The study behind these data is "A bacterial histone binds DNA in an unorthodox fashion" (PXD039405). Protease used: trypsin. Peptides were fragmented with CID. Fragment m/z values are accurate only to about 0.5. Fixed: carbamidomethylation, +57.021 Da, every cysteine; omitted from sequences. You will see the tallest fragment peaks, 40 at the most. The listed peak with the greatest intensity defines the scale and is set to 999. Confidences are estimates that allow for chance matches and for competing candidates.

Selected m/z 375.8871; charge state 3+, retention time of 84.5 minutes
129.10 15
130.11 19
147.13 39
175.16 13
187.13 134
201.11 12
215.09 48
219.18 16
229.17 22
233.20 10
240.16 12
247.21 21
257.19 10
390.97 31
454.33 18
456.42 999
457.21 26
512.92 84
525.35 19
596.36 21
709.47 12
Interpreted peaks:
147.13 → y1+ +K
454.33 → y4+ +GLH
525.35 → y5+ +A
596.36 → y6+ +A
709.47 → y7+ +I
390.97 → y8++ +A
456.42 → y9++ +M
512.92 → y10++ +L
215.09 → b2+ +TL
187.13 → a2+
First choice: TLMAIAAGLHK
Estimated confidence: 99%
Monoisotopic mass: 1124.6376 Da
Mass error: +1.7 ppm
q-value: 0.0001
Precursor neutral mass: 1124.639 Da